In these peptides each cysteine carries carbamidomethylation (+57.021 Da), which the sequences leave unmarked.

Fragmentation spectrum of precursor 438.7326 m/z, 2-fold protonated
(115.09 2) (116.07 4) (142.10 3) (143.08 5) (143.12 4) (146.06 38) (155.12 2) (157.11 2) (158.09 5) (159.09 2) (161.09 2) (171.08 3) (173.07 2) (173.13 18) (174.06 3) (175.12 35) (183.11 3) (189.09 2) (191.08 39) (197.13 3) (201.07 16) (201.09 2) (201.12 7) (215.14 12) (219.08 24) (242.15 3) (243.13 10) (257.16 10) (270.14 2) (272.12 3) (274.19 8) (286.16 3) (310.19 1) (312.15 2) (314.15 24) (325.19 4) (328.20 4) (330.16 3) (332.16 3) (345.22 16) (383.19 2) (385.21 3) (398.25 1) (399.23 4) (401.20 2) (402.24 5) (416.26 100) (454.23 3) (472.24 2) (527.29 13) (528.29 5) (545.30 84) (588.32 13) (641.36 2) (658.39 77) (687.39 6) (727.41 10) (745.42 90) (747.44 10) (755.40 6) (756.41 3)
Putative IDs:
1) MSLEAAVR (confidence 0.99)
Modifications: none
Chemical formula: C36H65N11O12S
Calculated monoisotopic mass: 875.4535 Da
Protein match: Endonuclease V (ENDOV, Q8N8Q3)
Taxon: Homo sapiens
Residues the ladder does not order: none
Peak labels:
* 115.09 = int AA-28
* 143.08 = int AA
* 157.11 = y1-18
* 158.09 = y1-17
* 173.13 = int SL-28
* 175.12 = y1
* 183.11 = int SL-18
* 191.08 = a2
* 201.07 = b2-18
* 201.09 = int EA
* 201.12 = int SL
* 215.14 = int LE-28
* 219.08 = b2
* 242.15 = int AAV
* 243.13 = int LE
* 257.16 = y2-17
* 272.12 = int EAA
* 274.19 = y2
* 312.15 = int SLE-18
* 314.15 = b3-18
* 328.20 = y3-17
* 330.16 = int SLE
* 332.16 = b3
* 345.22 = y3
* 399.23 = y4-17
* 401.20 = int SLEA
* 416.26 = y4
* 527.29 = y5-18
* 545.30 = y5
* 641.36 = y6-17
* 658.39 = y6
* 727.41 = y7-18
* 745.42 = y7

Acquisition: The sample derives from Homo sapiens. The protease used was trypsin. Fragmented by HCD.